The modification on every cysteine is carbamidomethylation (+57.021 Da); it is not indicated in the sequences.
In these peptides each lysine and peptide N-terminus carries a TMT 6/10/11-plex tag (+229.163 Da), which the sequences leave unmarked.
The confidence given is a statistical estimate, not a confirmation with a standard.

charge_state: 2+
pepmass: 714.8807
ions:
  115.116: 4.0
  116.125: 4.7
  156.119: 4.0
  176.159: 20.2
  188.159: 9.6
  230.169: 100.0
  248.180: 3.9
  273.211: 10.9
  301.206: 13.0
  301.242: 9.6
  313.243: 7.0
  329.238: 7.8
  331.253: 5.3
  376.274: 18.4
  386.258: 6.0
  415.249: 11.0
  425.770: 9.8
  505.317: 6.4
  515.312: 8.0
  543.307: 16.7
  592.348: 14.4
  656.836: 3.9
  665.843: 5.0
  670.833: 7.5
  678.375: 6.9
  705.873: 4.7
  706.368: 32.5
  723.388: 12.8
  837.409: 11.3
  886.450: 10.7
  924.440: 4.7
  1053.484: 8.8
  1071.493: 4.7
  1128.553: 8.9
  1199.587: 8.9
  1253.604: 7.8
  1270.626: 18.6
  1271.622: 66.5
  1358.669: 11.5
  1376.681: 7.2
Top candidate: ANQYMSEK
Conf.: very high
Modified residues: only the fixed ones
Formula: C56[13C]8H103N13[15N]2O19S
Calculated monoisotopic mass: 1427.7484 Da
Precursor error: -1.1 ppm
Matched intensity: 56%
Cleavages seen: 7 of 7
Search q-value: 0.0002
Protein match: Endophilin-A (NEMVEDRAFT_v1g194841, A7SYP4)
Species: Nematostella vectensis
Measured neutral mass: 1427.747 Da
Stretches of unproven order: none
Annotation: 376.274 is y1 +K; 505.317 is y2 +E; 592.348 is y3 +S; 723.388 is y4 +M; 886.450 is y5 +Y; 1128.553 is y7 +NQ; 301.206 is b1 +A; 415.249 is b2 +N; 543.307 is b3 +Q; 706.368 is b4 +Y; 837.409 is b5 +M; 924.440 is b6 +S; 1053.484 is b7 +E; 273.211 is a1; 515.312 is a3; 678.375 is a4; 705.873 is prec-H2O++; 230.169 is whole tag

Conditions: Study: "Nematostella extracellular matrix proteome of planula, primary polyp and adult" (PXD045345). Taxon: Nematostella vectensis. The sample: material: decellularized mesoglea (extracellular matrix). Digestion enzyme: trypsin. Analysis was carried out on Q Exactive.